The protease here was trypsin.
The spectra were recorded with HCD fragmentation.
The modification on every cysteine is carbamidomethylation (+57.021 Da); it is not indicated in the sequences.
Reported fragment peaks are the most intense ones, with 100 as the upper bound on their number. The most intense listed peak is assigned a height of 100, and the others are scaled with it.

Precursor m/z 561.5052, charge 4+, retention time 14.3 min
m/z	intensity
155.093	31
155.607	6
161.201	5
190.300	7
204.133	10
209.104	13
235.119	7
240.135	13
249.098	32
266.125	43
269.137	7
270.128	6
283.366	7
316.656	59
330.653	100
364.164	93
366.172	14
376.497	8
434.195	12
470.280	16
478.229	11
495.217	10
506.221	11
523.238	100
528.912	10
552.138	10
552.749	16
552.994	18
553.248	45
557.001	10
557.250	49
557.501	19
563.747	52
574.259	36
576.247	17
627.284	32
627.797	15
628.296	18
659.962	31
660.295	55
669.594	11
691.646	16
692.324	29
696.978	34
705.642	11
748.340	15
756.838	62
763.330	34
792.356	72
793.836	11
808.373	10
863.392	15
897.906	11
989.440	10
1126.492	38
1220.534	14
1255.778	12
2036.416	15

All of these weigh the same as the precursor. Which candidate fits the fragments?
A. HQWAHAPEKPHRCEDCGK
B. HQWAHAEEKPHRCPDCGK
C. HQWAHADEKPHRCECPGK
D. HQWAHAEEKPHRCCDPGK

HQWAHAEEKPHRCPDCGK, candidate B.

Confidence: confident
Fragment matches: 204.133 y2+; 364.164 y3+; 576.247 y5+; 1126.492 y9+; 563.747 y9++; 627.797 y10++; 692.324 y11++; 756.838 y12++; 792.356 y13++; 574.259 y14+++; 659.962 y16+++; 266.125 b2+; 523.238 b4+; 660.295 b5+; 330.653 b5++; 366.172 b6++; 989.440 b8+; 495.217 b8++; 627.284 b15+++; 249.098 b2-NH3+; 434.195 b3-H2O+; 506.221 b4-NH3+; 557.001 p-H2O++++; 557.250 p-NH3++++; 748.340 p+++; 209.104 internal AH; 235.119 internal PH; 763.330 internal PHRCPD; 557.501 p-NH3++++ 13C; 628.296 y10++ 13C